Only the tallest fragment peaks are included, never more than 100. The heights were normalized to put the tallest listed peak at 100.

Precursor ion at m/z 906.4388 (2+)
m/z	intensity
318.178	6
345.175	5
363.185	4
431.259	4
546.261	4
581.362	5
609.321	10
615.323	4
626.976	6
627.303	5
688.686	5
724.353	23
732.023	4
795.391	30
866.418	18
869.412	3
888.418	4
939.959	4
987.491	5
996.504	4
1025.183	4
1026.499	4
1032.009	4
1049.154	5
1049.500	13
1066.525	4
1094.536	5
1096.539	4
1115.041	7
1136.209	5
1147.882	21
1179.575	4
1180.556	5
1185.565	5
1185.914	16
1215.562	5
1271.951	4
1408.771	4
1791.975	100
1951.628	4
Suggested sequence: [-17.0265]-QFSSLSLPSSWDYRR
Confidence: probable, 90%
Runners-up: none close
Modifications: cyclisation to pyroglutamate on the N-terminus
Share of listed intensity explained: 19%
Bonds covered: 5 of 14
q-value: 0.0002
Species: Homo sapiens
Precursor neutral mass: 1810.863 Da
Stretches of unproven order: Q1-L5, P8-S10, D12-R15
What each peak is:
609.321	y(4)
795.391	y(5)
1066.525	y(8)
1179.575	y(9)
546.261	b(5)
1049.500	y(8)-NH3
1185.565	b(11)-H2O

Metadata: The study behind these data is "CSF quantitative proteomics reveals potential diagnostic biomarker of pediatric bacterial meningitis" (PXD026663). The sample was taken from Homo sapiens. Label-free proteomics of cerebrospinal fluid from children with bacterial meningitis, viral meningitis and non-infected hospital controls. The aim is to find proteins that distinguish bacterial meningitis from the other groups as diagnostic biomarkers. For digestion, trypsin was used. Spectrometer: Q Exactive. Processing: isotope clusters collapsed and converted to charge 1; other peaks left as measured.